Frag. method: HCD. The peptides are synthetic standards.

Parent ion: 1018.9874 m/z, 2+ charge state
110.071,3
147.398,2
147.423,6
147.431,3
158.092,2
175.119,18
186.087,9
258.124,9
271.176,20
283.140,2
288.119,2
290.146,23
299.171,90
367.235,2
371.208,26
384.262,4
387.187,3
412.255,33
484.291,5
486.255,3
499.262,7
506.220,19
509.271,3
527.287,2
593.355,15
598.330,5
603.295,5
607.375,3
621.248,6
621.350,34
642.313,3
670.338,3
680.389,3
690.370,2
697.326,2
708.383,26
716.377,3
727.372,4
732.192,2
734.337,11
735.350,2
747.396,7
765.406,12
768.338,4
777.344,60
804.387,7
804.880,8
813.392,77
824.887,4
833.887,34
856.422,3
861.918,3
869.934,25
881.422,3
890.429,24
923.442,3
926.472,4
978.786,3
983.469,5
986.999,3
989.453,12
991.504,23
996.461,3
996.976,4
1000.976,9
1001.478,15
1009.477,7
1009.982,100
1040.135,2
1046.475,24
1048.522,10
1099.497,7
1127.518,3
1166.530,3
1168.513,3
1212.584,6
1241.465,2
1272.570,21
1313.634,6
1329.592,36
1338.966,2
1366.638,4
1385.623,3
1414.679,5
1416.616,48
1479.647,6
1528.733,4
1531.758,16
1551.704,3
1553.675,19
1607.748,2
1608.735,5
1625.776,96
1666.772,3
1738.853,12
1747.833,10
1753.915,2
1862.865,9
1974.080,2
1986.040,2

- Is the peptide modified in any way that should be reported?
  None to report.

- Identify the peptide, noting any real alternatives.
  AWLLHSGPEGPGTLDTDDR (0.99)

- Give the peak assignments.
  m/z 110.071: Imm-H
m/z 158.092: y1-NH3+
m/z 175.119: y1+
m/z 258.124: b2+
m/z 290.146: y2+
m/z 371.208: b3+
m/z 387.187: int. GTLD
m/z 484.291: b4+
m/z 506.220: y4+
m/z 593.355: a5+
m/z 621.248: y5+
m/z 621.350: b5+
m/z 680.389: a6+
m/z 690.370: b6-H2O+
m/z 708.383: b6+
m/z 734.337: y6+
m/z 747.396: b7-H2O+
m/z 765.406: b7+
m/z 768.338: y15-H2O++
m/z 777.344: y15++
m/z 824.887: y16-H2O++
m/z 833.887: y16++
m/z 881.422: y17-H2O++
m/z 890.429: y17++
m/z 983.469: y18++
m/z 989.453: y9+
m/z 991.504: b9+
m/z 1009.982: precursor-H2O++
m/z 1046.475: y10+
m/z 1048.522: b10+
m/z 1272.570: y12+
m/z 1329.592: y13+
m/z 1416.616: y14+
m/z 1531.758: b15+
m/z 1553.675: y15+
m/z 1666.772: y16+
m/z 1747.833: b17+
m/z 1862.865: b18+

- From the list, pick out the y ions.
  y1, y2, y4, y5, y6, y9, y10, y12, y13, y14, y15, y16, y17 and y18.

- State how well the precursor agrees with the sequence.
  The theoretical value, m/z 1018.9872, yields a relative error of +0.2 ppm.

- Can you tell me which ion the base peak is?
  The peak at m/z 1009.982 belongs to precursor-H2O++, i.e. the whole peptide after loss of water.